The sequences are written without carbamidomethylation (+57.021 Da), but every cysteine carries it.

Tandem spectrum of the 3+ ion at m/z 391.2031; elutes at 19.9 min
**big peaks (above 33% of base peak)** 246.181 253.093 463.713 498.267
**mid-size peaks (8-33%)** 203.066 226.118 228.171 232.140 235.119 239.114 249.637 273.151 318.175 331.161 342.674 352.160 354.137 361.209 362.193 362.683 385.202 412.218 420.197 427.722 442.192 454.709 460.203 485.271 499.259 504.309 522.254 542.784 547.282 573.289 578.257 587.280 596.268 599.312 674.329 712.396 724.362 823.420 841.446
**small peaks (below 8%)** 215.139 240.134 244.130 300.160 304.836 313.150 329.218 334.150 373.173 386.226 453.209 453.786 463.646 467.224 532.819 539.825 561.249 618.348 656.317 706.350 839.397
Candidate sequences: {"SDKEITHDVK": "firm"}
PTMs: none | Chemical formula: C49H82N14O19 | Monoisotopic mass: 1170.5881 Da | Mass error: -0.5 ppm | Intensity explained: 69% | Bond coverage: 8 of 9 | Protein: Amyloid beta precursor like protein 2 (APLP2, Q06481) | Taxon: Homo sapiens | Observed mass: 1170.587 Da
Marked peaks: {"203.066": "b2", "215.139": "internal-IT", "228.171": "y2-18", "239.114": "internal-TH", "244.130": "internal-DK", "246.181": "y2", "249.637": "y4^2+", "253.093": "internal-HD", "300.160": "y5^2+", "313.150": "b3-18", "331.161": "b3", "352.160": "internal-HDV", "354.137": "internal-THD", "361.209": "y3", "362.193": "y9^3+", "373.173": "internal-DKE", "385.202": "parent-18^3+", "412.218": "y7-18^2+", "442.192": "b4-18", "453.209": "internal-THDV", "454.709": "b8-18^2+", "460.203": "b4", "463.713": "b8^2+", "467.224": "internal-ITHD", "485.271": "y8^2+", "498.267": "y4", "542.784": "y9^2+", "573.289": "b5", "599.312": "y5", "656.317": "b6-18", "674.329": "b6", "712.396": "y6", "841.446": "y7"}

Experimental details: The sample was prepared from Homo sapiens. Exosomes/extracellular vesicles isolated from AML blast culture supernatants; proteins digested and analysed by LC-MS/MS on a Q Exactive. Sample conditions: material: exosomes (extracellular vesicles) from AML blasts; clinical group: acute myeloid leukemia; method: LC-MS/MS, Q Exactive. Fragmented using HCD.